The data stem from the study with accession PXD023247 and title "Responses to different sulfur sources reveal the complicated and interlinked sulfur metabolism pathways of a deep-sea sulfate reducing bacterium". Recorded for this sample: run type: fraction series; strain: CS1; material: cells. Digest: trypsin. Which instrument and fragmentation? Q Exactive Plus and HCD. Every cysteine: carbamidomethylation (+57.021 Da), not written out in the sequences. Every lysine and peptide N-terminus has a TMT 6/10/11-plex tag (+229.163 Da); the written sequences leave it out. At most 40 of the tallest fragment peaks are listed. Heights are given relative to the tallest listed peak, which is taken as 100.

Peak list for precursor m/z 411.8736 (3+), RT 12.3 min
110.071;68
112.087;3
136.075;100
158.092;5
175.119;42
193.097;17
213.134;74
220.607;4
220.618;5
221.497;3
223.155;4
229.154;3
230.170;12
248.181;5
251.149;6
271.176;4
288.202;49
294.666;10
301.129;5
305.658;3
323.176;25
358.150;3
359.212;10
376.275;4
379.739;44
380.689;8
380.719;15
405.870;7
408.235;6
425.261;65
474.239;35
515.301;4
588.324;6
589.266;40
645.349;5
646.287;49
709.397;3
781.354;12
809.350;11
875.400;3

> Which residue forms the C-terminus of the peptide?
R = arginine.

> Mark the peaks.
mz,ion
175.119,y1 +R
288.202,y2 +L
425.261,y3 +H
213.134,y3(2+)
588.324,y4 +Y
294.666,y4(2+)
645.349,y5 +G
323.176,y5(2+)
380.689,y6(2+) +D
875.400,y7 +D
359.212,b1 +E
474.239,b2 +D
589.266,b3 +D
646.287,b4 +G
809.350,b5 +Y
158.092,y1-17
271.176,y2-17
408.235,y3-17
781.354,a5
405.870,parent-18(3+)
223.155,internal-HL-28
251.149,internal-HL
301.129,internal-YH
358.150,internal-GYH
110.071,immonium H
112.087,immonium R-17
136.075,immonium Y
230.170,tag ion

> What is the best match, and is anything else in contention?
{"EDDGYHLR": "high"}

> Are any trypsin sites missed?
No site was missed.